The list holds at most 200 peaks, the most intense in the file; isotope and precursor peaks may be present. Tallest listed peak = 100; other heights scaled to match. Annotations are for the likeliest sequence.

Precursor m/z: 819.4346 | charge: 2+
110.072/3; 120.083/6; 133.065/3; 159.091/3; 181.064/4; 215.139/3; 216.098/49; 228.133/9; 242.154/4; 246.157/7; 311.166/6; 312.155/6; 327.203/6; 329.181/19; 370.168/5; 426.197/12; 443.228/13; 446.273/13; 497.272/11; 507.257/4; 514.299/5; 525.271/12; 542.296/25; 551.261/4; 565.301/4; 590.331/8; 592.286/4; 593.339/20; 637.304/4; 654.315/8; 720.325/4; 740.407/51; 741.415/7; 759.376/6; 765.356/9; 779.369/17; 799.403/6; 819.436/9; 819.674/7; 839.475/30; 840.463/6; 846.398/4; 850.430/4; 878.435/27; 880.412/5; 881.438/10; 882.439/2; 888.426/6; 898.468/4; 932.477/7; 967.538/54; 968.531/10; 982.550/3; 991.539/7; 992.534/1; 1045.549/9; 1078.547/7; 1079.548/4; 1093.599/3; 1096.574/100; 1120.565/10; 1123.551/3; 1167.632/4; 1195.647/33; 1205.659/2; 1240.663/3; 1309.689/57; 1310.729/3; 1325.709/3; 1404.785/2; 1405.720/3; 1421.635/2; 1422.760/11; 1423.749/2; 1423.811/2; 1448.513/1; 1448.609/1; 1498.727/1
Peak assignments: 246.16 is y2, 446.27 is y4, 593.34 is y5, 740.41 is y6, 839.48 is y7, 967.54 is y8, 1096.57 is y9, 1195.65 is y10, 1309.69 is y11, 1422.76 is y12, 216.10 is b2, 329.18 is b3, 443.23 is b4, 542.30 is b5, 799.40 is b7, 898.47 is b8, 1045.55 is b9, 1078.55 is y9-H2O, 1404.79 is y12-H2O, 1405.72 is y12-NH3, 311.17 is b3-H2O, 312.16 is b3-NH3, 426.20 is b4-NH3, 525.27 is b5-NH3, 654.32 is b6-NH3, 881.44 is b8-NH3, 514.30 is a5, 819.44 is prec++, 228.13 is int NL, 327.20 is int LNV, 120.08 is imm. F, 741.42 is y6 iso1, 882.44 is b8-NH3 iso1, 1079.55 is y9-H2O iso1
Sequence: TNLNVEQVFFSIAR
Assignment confidence: near certain
Modified residues: none
Molecular formula: C74H116N20O22
Theoretical neutral mass: 1636.8573 Da
Mass error: -1.6 ppm
Intensity explained: 73%
Bonds covered: 10 of 13
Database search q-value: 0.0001
Order not fixed by the main ion series: T1-N2, S11-I12, A13-R14

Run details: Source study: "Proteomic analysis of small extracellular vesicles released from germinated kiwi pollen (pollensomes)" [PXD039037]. The biological source of the sample is Actinidia chinensis. The sample: material: extracellular vesicles from pollen; treatment: germinated pollen; medium: germination medium (10% sucrose, boric acid, calcium nitrate). Digestion was done with trypsin. Instrument = TripleTOF 6600.